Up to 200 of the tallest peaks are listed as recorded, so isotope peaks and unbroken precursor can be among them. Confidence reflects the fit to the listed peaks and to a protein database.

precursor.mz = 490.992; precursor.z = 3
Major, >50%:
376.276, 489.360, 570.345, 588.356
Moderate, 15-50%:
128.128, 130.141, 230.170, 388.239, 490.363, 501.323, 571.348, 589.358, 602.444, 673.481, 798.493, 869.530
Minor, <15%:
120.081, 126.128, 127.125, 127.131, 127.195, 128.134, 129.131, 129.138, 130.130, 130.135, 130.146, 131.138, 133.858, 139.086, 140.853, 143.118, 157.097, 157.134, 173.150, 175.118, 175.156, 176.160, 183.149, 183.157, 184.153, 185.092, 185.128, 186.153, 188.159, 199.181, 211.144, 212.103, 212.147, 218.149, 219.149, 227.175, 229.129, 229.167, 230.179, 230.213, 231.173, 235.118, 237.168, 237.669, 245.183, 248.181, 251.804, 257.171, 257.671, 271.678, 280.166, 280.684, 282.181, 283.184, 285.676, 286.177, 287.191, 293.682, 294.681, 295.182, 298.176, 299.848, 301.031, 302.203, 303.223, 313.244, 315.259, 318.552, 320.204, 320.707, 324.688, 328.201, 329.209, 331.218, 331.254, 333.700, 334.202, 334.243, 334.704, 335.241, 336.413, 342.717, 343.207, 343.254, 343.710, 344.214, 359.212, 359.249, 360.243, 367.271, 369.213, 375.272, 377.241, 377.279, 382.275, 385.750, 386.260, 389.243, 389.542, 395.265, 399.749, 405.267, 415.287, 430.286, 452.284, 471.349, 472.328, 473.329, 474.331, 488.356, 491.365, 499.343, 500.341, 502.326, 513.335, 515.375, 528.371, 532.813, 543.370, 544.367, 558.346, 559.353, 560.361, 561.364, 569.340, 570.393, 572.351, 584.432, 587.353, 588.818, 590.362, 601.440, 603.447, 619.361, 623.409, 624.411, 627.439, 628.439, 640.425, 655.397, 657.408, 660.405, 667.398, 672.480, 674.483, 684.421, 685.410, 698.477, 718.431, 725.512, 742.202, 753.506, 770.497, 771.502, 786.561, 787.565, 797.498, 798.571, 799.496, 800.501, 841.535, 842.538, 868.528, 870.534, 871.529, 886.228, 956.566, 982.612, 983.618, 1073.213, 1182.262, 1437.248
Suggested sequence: [+229.1629]-TGISPLALIK[+229.1629] (almost certain)
Modifications: a TMT 6/10/11-plex tag on the N-terminus and a TMT 6/10/11-plex tag on K10
Calculated monoisotopic mass: 1469.9587 Da
Cleavages seen: 9 of 9
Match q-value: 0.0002
Protein's organism: Homo sapiens
Neutral mass: 1469.954 Da
Assignments: 376.276 y1 | 489.360 y2 | 245.183 y2^2+ | 602.444 y3 | 673.481 y4 | 786.561 y5 | 331.218 b1 | 388.239 b2 | 501.323 b3 | 588.356 b4 | 685.410 b5 | 798.493 b6 | 869.530 b7 | 982.612 b8 | 359.249 y1-17 | 471.349 y2-18 | 584.432 y3-18 | 570.345 b4-18 | 667.398 b5-18 | 303.223 a1 | 360.243 a2 | 473.329 a3 | 560.361 a4 | 657.408 a5 | 770.497 a6 | 841.535 a7 | 157.097 int(SP-28) | 157.134 int(LA-28) | 183.149 int(PL-28) | 185.092 int(SP) | 185.128 int(LA) | 199.181 int(LI-28) | 211.144 int(PL) | 227.175 int(LI) | 280.166 int(ISP-18) | 282.181 int(PLA) | 298.176 int(ISP) | 369.213 int(SPLA) | 395.265 int(PLAL) | 230.170 tag ion | 126.128 tag reporter | 127.125 tag reporter | 127.131 tag reporter | 128.128 tag reporter | 128.134 tag reporter | 129.131 tag reporter | 129.138 tag reporter | 130.130 tag reporter | 130.135 tag reporter | 130.141 tag reporter | 130.146 tag reporter | 131.138 tag reporter | 184.153 int(PL-28) iso1 | 212.147 int(PL) iso1 | 231.173 tag ion iso1 | 283.184 int(PLA) iso1 | 377.279 y1 iso1 | 389.243 b2 iso1 | 474.331 a3 iso1 | 490.363 y2 iso1 | 491.365 y2 iso2 | 502.326 b3 iso1 | 561.364 a4 iso1 | 571.348 b4-18 iso1 | 572.351 b4-18 iso2 | 589.358 b4 iso1 | 590.362 b4 iso2 | 603.447 y3 iso1 | 674.483 y4 iso1 | 771.502 a6 iso1 | 787.565 y5 iso1 | 799.496 b6 iso1 | 800.501 b6 iso2 | 842.538 a7 iso1 | 870.534 b7 iso1 | 983.618 b8 iso1

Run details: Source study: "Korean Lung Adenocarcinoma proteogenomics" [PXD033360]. This sample is of Homo sapiens origin. Recorded for this sample: material: lung tissue; clinical group: never-smoker lung adenocarcinoma without EGFR or ALK alteration; extract: tryptic peptides, high-pH reversed-phase fraction, global proteome; fraction: 4. The protease here was trypsin. Fragmentation: HCD; instrument: Q Exactive.